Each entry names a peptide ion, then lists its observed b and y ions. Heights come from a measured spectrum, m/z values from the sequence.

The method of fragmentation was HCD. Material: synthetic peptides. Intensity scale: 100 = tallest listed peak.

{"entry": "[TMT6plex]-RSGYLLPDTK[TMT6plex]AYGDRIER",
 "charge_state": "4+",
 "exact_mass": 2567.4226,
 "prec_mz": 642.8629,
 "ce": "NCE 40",
 "mz": [175.119,193.639,265.666,287.177,304.162,347.198,386.271,403.740,417.246,460.282,479.939,490.251,530.325,550.632,566.322,573.347,588.326,693.388,719.404,798.778,806.472,825.444,919.556,998.549,1131.636],
 "RelativeIntensity": [100,4,7,34,7,34,10,55,23,38,40,4,12,24,24,18,5,32,21,17,45,30,13,5,16],
 "label": ["y1","b1++","b3++","y4++","y2","b4++","b1","b5++","y3","b6++","y10+++","y8++","b3","y12+++","b8++","y4","y13+++","b4","y10++","b17+++","b5","y12++","b6","b14++","b8"]}

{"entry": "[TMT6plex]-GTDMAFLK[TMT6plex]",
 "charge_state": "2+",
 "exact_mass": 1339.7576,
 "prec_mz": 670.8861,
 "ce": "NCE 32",
 "mz": [287.192,376.276,388.239,489.360,503.266,634.307,636.428,705.344,707.465,838.506,852.412,953.533,965.496,1054.580],
 "RelativeIntensity": [10,44,7,25,100,20,18,20,19,62,28,8,29,6],
 "label": ["b1","y1","b2","y2","b3","b4","y3","b5","y4","y5","b6","y6","b7","y7"]}

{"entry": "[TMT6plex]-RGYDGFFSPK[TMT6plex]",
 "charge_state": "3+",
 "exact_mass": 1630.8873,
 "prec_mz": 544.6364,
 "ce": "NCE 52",
 "mz": [193.639,222.150,237.168,303.682,361.195,376.276,386.271,389.706,443.293,463.240,473.328,560.361,606.356,707.429,721.383,778.405,925.473],
 "RelativeIntensity": [12,14,16,6,74,100,15,21,4,4,59,13,10,2,30,17,2],
 "label": ["b1++","b2++","y2++","b3++","b4++","y1","b1","b5++","b2","b6++","y2","y3","b3","y4","b4","b5","b6"]}

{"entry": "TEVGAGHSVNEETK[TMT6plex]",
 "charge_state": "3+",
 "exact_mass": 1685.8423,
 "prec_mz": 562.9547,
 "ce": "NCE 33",
 "mz": [231.098,239.165,330.166,376.276,477.323,586.809,606.366,615.320,679.349,728.883,735.409,849.452,948.520,952.448,1035.552,1081.491],
 "RelativeIntensity": [100,3,5,25,42,5,19,6,25,36,9,18,11,3,15,3],
 "label": ["b2","y2++","b3","y1","y2","y8++","y3","y9++","y11++","y12++","y4","y5","y6","b10","y7","b11"]}

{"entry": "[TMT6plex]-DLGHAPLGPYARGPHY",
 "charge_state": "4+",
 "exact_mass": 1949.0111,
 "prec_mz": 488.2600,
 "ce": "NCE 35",
 "mz": [182.081,319.140,326.684,345.197,362.203,409.880,410.729,458.281,467.271,473.214,480.738,495.782,509.249,512.282,515.303,544.633,565.791,614.317,629.315,649.836,652.362,700.353,723.399,863.416,960.469,1017.490,1130.574],
 "RelativeIntensity": [7,4,100,12,21,9,3,6,2,2,7,4,20,3,50,1,7,11,1,2,8,3,5,2,4,11,3],
 "label": ["y1","y2","b4++","b1","b5++","y11+++","b6++","b2","b7++","y4","y8++","b8++","y9++","b13+++","b3","b14+++","y10++","y11++","y5","y12++","b4","y6","b5","y7","y8","y9","y10"]}

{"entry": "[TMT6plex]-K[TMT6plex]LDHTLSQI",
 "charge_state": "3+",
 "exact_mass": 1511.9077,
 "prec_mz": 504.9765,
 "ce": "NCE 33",
 "mz": [132.102,260.160,347.193,408.273,476.803,527.326,583.869,627.385,691.414,815.539],
 "RelativeIntensity": [15,8,8,58,65,100,85,65,27,8],
 "label": ["y1","y2","y3","b3++","b4++","b5++","b6++","b7++","b8++","b3"]}

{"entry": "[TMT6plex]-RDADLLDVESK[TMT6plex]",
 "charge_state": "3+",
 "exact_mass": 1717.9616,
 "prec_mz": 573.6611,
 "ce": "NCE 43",
 "mz": [193.639,251.153,286.671,344.185,376.276,386.271,400.727,457.269,463.308,501.298,514.782,572.335,592.350,687.362,691.419,800.446,806.446,1028.557],
 "RelativeIntensity": [1,13,3,100,12,2,9,6,25,2,35,1,16,16,7,4,5,5],
 "label": ["b1++","b2++","b3++","b4++","y1","b1","b5++","b6++","y2","b2","b7++","b3","y3","b4","y4","b5","y5","b7"]}

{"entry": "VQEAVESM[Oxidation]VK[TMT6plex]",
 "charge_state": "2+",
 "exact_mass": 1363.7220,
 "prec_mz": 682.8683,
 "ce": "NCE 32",
 "mz": [228.134,357.177,376.276,428.214,475.344,527.282,622.380,656.325,709.412,838.454,937.523,1008.560,1137.602],
 "RelativeIntensity": [100,61,67,54,46,13,23,8,73,100,40,27,44],
 "label": ["b2","b3","y1","b4","y2","b5","y3","b6","y4","y5","y6","y7","y8"]}

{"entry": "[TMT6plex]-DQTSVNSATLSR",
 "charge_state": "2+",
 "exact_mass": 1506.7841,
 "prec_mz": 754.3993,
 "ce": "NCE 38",
 "mz": [175.119,262.151,345.197,375.235,424.235,473.256,476.283,547.320,574.303,634.352,661.335,748.395,760.404,847.463,874.447,934.495,961.479,1032.516,1035.543,1133.564,1163.601,1246.648,1333.680],
 "RelativeIntensity": [78,19,100,11,1,35,12,13,27,13,42,20,38,12,22,21,12,12,20,13,36,4,8],
 "label": ["y1","y2","b1","y3","y8++","b2","y4","y5","b3","y6","b4","y7","b5","y8","b6","y9","b7","b8","y10","b9","y11","b10","b11"]}

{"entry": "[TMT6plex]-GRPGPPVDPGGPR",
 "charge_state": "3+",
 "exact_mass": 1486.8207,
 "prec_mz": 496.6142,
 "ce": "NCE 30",
 "mz": [175.119,222.150,299.187,446.238,483.267,503.288,598.294,608.835,657.362,794.416],
 "RelativeIntensity": [2,1,2,1,59,100,1,6,1,3],
 "label": ["y1","b2++","b4++","y9++","y5","b8++","y6","b11++","b12++","y8"]}